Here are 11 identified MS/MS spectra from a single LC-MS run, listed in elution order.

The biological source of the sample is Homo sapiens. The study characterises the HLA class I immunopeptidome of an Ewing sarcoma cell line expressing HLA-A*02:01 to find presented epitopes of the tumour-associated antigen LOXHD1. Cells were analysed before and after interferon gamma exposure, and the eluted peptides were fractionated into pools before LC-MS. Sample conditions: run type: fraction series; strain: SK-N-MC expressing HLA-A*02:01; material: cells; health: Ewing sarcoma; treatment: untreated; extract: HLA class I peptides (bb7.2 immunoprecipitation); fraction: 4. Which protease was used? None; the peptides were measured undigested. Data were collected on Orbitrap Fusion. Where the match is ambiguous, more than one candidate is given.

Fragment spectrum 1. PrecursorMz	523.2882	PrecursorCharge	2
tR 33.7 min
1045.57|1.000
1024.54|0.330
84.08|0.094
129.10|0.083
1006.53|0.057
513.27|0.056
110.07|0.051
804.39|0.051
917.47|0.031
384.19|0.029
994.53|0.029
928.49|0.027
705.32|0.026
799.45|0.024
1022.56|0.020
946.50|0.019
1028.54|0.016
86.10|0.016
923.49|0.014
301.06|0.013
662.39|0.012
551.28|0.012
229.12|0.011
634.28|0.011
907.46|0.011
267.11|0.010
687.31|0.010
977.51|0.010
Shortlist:
1) KLVASYHEV [90%]
Chemical formula: C48H76N12O14 | Protein's organism: Homo sapiens | Measured neutral mass: 1044.562 Da
Peak assignments: 84.08: imm(K-17), 86.10: imm(L/I), 110.07: imm(H), 229.12: y2-18, 384.19: y3, 634.28: y5, 662.39: b6, 687.31: y6-18, 705.32: y6, 799.45: b7, 804.39: y7, 917.47: y8, 928.49: b8, 1045.57: p

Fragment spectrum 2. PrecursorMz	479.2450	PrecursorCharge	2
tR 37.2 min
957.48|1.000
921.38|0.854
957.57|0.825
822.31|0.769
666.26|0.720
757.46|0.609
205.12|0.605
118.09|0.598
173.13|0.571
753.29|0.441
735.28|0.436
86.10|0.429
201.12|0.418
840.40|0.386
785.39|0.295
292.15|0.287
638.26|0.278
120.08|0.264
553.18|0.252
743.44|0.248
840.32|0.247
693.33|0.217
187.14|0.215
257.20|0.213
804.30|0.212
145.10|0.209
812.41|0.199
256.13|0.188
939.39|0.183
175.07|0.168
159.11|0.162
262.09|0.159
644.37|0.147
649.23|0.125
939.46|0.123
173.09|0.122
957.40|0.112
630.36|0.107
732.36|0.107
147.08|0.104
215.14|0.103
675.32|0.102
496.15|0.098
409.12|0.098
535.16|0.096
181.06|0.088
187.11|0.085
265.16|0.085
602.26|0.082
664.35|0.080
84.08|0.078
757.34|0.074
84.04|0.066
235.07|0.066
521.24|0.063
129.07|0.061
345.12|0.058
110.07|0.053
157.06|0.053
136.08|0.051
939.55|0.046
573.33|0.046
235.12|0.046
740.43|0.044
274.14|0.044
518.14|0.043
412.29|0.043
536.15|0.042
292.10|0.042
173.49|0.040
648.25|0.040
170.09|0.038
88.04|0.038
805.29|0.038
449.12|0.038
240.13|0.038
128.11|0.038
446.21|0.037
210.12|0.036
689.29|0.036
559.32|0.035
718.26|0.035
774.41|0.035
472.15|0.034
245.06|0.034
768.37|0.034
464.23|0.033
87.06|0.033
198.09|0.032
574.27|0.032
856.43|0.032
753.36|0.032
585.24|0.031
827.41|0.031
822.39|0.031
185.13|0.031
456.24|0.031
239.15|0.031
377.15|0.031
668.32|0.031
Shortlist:
1) TAGPHTQFV [99%]
Chemical formula: C43H64N12O13 | Protein's organism: Homo sapiens | Measured neutral mass: 956.475 Da
Peak assignments: 84.04: imm(Q-17), 110.07: imm(H), 118.09: y1, 120.08: imm(F), 145.10: a2, 173.09: b2, 265.16: y2, 446.21: b5-18, 464.23: b5, 675.32: b7-18, 693.33: b7, 768.37: y7-17, 785.39: y7, 812.41: a8, 822.39: b8-18, 840.40: b8, 856.43: y8, 957.48: p

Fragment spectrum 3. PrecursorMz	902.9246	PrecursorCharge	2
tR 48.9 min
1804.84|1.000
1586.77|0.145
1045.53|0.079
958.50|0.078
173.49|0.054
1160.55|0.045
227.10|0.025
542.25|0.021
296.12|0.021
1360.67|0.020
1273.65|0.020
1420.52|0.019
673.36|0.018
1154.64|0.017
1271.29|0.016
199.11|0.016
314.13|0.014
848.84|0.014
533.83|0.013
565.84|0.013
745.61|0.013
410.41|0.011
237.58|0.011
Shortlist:
1) SMPESLDSPTSGRPGVTS [90%]
Chemical formula: C73H121N21O30S | Protein's organism: Homo sapiens | Measured neutral mass: 1803.835 Da
Peak assignments: 296.12: int PES-18, 314.13: int PES, 542.25: int PESLD, 673.36: y7, 958.50: y10, 1045.53: y11, 1160.55: y12, 1360.67: y14, 1586.77: y16, 1804.84: p

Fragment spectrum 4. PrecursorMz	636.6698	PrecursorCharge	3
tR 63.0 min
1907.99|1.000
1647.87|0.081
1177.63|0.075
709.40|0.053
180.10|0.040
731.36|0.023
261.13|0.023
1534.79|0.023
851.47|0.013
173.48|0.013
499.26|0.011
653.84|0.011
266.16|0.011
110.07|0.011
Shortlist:
1) LM[+15.9949]LDLEPASAAAPLHKSQ [90%]
Chemical formula: C83H138N22O27S | Protein's organism: Homo sapiens | Measured neutral mass: 1906.988 Da
Peak assignments: 110.07: imm(H), 261.13: b2, 499.26: y4, 653.84: y13^2+, 709.40: y6, 731.36: b6, 851.47: y8, 1177.63: y12, 1534.79: y15, 1647.87: y16, 1907.99: p

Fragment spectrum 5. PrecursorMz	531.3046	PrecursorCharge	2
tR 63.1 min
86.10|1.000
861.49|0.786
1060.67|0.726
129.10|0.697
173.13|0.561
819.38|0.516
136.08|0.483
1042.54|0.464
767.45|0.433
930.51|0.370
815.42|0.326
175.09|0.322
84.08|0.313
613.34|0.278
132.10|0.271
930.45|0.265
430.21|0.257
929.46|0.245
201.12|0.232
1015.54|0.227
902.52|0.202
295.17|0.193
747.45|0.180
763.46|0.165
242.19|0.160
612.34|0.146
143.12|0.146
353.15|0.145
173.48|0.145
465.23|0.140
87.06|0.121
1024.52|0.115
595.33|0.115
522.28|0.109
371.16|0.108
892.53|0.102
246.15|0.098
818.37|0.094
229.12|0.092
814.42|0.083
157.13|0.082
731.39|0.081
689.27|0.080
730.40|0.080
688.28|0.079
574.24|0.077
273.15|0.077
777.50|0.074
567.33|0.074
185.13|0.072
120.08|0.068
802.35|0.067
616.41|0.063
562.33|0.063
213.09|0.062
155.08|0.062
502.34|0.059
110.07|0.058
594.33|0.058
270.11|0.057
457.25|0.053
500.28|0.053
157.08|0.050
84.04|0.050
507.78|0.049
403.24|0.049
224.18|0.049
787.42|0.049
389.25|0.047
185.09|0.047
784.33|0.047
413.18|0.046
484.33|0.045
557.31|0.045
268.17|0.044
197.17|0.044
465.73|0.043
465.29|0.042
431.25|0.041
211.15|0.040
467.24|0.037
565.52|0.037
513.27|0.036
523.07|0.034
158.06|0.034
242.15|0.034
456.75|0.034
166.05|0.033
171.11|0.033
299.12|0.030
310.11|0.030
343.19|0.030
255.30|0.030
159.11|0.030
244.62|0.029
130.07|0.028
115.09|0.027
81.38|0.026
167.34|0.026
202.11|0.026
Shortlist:
1) SLNGKGPLYL [99%]
Chemical formula: C49H80N12O14 | Protein's organism: Homo sapiens | Measured neutral mass: 1060.595 Da
Peak assignments: 84.08: imm(K-17), 86.10: imm(L/I), 87.06: imm(N), 132.10: y1, 136.08: imm(Y), 173.13: a2, 201.12: b2, 268.17: int GPL, 295.17: y2, 431.25: y8^2+, 456.75: b9-18^2+, 457.25: b9-17^2+, 500.28: b5, 557.31: b6, 562.33: y5, 747.45: y7, 767.45: b8, 861.49: y8, 902.52: a9, 930.51: b9

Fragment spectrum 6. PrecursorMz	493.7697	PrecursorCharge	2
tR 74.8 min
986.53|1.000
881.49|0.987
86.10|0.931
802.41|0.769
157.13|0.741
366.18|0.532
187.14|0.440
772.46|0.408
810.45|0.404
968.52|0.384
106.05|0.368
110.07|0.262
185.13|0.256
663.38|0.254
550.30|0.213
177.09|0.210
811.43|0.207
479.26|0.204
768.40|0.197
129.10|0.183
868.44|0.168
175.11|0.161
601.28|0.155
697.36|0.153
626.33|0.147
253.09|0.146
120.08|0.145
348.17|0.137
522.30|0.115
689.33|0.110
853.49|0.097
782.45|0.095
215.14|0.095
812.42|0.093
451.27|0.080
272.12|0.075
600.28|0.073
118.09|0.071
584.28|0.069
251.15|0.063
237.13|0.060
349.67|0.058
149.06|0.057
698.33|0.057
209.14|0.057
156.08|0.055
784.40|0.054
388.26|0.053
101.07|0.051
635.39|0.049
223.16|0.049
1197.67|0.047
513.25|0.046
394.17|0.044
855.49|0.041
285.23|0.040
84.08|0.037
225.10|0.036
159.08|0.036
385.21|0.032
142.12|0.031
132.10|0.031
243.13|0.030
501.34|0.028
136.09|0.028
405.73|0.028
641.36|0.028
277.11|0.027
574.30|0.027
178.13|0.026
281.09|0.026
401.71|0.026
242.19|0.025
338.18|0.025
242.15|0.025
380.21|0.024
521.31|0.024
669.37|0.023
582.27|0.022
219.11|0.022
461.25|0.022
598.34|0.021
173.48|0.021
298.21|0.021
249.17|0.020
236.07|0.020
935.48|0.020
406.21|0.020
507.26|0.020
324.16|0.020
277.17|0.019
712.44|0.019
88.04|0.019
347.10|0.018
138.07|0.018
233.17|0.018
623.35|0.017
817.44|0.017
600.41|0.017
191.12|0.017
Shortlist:
1) AIIDHIFAS [99%]
Chemical formula: C46H71N11O13 | Protein's organism: Homo sapiens | Measured neutral mass: 985.525 Da
Peak assignments: 86.10: imm(L/I), 88.04: y1-18, 106.05: y1, 110.07: imm(H), 120.08: imm(F), 157.13: a2, 159.08: y2-18, 177.09: y2, 185.13: b2, 191.12: int FA-28, 219.11: int FA, 223.16: int HI-28, 225.10: int DH-28, 251.15: int HI, 253.09: int DH, 298.21: b3, 324.16: y3, 366.18: int IDH, 401.71: y7^2+, 405.73: b7^2+, 479.26: int IIDH, 513.25: int DHIF, 522.30: a5, 550.30: b5, 574.30: y5, 635.39: a6, 663.38: b6, 689.33: y6, 782.45: a7, 784.40: y7-18, 802.41: y7, 810.45: b7, 853.49: a8, 881.49: b8, 986.53: p
Probable second peptide in the scan: TIGDVIKQL (2+, m/z 493.80): 132.10: y1, 215.14: b2, 388.26: y3, 501.34: y4, 600.41: y5, 772.46: y7, 855.49: b8

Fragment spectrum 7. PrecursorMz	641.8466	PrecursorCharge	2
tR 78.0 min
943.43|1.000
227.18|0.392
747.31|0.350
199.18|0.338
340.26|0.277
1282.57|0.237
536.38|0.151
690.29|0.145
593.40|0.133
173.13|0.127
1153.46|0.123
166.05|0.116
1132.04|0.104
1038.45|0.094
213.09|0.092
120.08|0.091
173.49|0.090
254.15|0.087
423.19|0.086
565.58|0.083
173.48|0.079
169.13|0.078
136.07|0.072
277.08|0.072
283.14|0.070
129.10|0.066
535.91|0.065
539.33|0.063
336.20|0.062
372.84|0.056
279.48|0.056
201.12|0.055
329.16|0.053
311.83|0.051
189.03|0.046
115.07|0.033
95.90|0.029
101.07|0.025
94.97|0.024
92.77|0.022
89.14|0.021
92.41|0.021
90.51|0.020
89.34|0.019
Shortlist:
1) LILPVGPAGGNQM[+15.9949] [90%]
Chemical formula: C56H95N15O17S | Protein's organism: Homo sapiens | Measured neutral mass: 1281.679 Da
Peak assignments: 101.07: imm(Q), 166.05: y1, 199.18: a2, 227.18: b2, 254.15: int PVG, 277.08: y2-17, 283.14: int GPAG, 340.26: b3, 536.38: b5, 593.40: b6, 690.29: y7, 747.31: y8, 943.43: y10

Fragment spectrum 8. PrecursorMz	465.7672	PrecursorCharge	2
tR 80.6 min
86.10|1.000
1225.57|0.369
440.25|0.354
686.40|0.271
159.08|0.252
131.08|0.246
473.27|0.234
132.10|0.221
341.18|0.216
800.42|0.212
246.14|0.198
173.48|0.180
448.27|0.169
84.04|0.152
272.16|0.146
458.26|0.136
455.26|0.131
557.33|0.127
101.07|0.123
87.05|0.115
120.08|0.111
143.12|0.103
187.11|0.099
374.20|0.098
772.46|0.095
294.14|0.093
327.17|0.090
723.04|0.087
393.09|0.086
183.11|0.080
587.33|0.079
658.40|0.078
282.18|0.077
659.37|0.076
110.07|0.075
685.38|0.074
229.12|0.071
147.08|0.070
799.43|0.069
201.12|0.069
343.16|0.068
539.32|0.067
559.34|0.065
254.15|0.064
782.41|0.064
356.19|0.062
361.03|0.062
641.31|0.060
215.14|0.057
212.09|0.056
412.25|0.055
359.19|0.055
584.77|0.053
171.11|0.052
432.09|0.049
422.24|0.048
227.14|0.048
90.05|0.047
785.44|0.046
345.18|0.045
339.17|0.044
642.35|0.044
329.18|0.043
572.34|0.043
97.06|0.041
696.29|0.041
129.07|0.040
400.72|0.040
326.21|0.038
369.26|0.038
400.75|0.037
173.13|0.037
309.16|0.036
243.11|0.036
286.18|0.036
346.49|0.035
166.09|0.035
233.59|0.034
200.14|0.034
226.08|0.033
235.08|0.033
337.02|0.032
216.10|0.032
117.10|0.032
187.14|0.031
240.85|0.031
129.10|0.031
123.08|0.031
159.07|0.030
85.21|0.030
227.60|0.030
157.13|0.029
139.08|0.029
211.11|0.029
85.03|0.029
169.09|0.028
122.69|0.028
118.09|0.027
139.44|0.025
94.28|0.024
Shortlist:
1) SALSVVQNL [99%]
Chemical formula: C40H71N11O14 | Protein's organism: Homo sapiens | Measured neutral mass: 929.520 Da
Peak assignments: 84.04: imm(Q-17), 86.10: imm(L/I), 87.05: imm(N), 101.07: imm(Q), 131.08: a2, 132.10: y1, 159.08: b2, 173.13: int LS-28, 183.11: int LS-18, 187.11: int SV, 201.12: int LS, 229.12: y2-17, 243.11: int QN, 246.14: y2, 254.15: b3-18, 272.16: b3, 286.18: int SVV, 341.18: b4-18, 356.19: y3-18, 359.19: b4, 374.20: y3, 440.25: b5-18, 455.26: y4-18, 458.26: b5, 473.27: y4, 539.32: b6-18, 557.33: b6, 572.34: y5, 642.35: y6-17, 659.37: y6, 685.38: b7, 772.46: y7, 782.41: b8-17, 799.43: b8

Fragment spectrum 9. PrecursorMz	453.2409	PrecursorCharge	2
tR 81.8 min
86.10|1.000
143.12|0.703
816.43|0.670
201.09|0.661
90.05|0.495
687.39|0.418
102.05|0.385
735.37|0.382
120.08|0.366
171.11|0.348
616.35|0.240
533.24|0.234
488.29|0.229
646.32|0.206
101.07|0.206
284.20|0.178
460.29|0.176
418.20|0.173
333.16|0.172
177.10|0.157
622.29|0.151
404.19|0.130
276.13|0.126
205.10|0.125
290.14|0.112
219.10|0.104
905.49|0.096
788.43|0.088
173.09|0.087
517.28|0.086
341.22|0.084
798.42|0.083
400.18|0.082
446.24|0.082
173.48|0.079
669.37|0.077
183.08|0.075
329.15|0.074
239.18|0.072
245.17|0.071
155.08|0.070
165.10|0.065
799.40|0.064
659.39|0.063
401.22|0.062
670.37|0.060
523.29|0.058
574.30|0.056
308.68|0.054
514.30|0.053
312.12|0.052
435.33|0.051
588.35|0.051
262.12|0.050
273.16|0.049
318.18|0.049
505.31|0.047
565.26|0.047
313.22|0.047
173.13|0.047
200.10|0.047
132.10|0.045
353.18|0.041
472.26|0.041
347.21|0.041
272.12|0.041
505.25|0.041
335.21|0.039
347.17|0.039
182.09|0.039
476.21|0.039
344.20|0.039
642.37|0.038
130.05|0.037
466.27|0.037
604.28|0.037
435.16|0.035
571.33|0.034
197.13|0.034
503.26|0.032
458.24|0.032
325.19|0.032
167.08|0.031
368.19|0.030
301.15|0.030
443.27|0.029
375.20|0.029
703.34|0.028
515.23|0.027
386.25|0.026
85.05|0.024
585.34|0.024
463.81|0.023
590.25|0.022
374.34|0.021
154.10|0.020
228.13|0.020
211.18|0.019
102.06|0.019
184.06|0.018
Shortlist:
1) GLLGFQAEA [99%]
Chemical formula: C41H64N10O13 | Protein's organism: Homo sapiens | Measured neutral mass: 904.467 Da
Peak assignments: 86.10: imm(L/I), 90.05: y1, 101.07: imm(Q), 102.05: imm(E), 120.08: imm(F), 143.12: a2, 171.11: b2, 177.10: int GF-28, 200.10: int QA, 201.09: y2-18, 205.10: int GF, 219.10: y2, 272.12: y3-18, 276.13: int FQ, 284.20: b3, 290.14: y3, 313.22: a4, 318.18: int LGF, 329.15: int QAE, 333.16: int GFQ, 341.22: b4, 347.17: int FQA, 400.18: y4-18, 404.19: int GFQA, 418.20: y4, 446.24: int LGFQ, 460.29: a5, 476.21: int FQAE, 488.29: b5, 565.26: y5, 588.35: a6, 604.28: y6-18, 616.35: b6, 622.29: y6, 659.39: a7, 669.37: b7-18, 687.39: b7, 735.37: y7, 788.43: a8, 798.42: b8-18, 799.40: b8-17, 816.43: b8

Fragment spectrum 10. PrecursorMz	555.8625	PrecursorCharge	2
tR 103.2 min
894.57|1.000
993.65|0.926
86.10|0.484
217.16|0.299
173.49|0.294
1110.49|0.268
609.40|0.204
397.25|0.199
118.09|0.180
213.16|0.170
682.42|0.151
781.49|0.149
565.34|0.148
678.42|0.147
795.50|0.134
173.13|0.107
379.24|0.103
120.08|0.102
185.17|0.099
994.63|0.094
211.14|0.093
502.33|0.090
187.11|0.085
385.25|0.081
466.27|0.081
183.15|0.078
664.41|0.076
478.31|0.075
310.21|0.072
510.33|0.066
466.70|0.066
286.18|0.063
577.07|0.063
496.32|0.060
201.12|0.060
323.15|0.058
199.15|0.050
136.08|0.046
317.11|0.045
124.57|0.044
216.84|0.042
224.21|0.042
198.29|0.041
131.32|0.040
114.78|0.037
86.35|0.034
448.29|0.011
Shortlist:
1) IVSPIVSVVVV [98%]
Chemical formula: C53H95N11O14 | Protein's organism: Homo sapiens | Measured neutral mass: 1109.710 Da
Peak assignments: 86.10: imm(L/I), 118.09: y1, 183.15: int PI-28, 185.17: a2, 187.11: int VS, 199.15: y2-18, 211.14: int PI, 213.16: b2, 217.16: y2, 286.18: int VSV, 310.21: int PIV, 379.24: b4-18, 385.25: int VSVV, 397.25: b4, 496.32: int PIVSV, 502.33: y5, 510.33: b5, 609.40: b6, 678.42: b7-18, 795.50: b8, 894.57: b9, 993.65: b10

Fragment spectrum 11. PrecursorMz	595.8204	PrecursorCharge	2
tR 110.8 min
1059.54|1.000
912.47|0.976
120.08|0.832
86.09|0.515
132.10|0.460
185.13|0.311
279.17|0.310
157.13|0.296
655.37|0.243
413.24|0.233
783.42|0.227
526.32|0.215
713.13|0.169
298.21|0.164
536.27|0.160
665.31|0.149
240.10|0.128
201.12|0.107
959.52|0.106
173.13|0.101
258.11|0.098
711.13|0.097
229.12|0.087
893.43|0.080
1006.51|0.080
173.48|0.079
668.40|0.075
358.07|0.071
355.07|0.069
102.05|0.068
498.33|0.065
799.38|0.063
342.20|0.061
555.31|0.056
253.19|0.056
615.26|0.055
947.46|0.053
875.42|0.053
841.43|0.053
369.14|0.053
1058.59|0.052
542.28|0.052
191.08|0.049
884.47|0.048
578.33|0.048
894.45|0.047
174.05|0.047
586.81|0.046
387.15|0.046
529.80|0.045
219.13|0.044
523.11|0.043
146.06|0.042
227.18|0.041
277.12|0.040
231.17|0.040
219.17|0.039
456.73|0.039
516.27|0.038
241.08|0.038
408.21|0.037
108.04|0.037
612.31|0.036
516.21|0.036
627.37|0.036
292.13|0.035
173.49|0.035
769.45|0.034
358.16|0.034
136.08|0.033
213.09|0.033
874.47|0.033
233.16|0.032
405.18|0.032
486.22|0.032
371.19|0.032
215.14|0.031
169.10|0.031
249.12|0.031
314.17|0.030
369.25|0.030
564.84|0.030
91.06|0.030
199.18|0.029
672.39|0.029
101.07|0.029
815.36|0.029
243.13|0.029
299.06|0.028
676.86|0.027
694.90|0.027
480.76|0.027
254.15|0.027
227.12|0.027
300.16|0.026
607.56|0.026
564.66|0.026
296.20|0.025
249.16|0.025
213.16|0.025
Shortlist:
1) ALLDLEQEFL [99%]
Chemical formula: C55H87N11O18 | Protein's organism: Homo sapiens | Measured neutral mass: 1189.626 Da
Peak assignments: 86.09: imm(L/I), 101.07: imm(Q), 102.05: imm(E), 120.08: imm(F), 132.10: y1, 157.13: a2, 185.13: b2, 199.18: int LL-28, 201.12: int LD-28, 215.14: int LE-28, 227.18: int LL, 229.12: int LD, 240.10: int EQ-18, 243.13: int LE, 249.12: int EF-28, 258.11: int EQ, 277.12: int EF, 279.17: y2, 298.21: b3, 342.20: int LLD, 358.16: int DLE, 369.14: int EQE-18, 371.19: int LEQ, 387.15: int EQE, 405.18: int QEF, 408.21: y3, 413.24: b4, 486.22: int DLEQ, 498.33: a5, 526.32: b5, 536.27: y4, 586.81: p-18^2+, 627.37: a6, 655.37: b6, 665.31: y5, 783.42: b7, 875.42: y7-18, 884.47: a8, 893.43: y7, 894.45: b8-18, 912.47: b8, 1006.51: y8, 1059.54: b9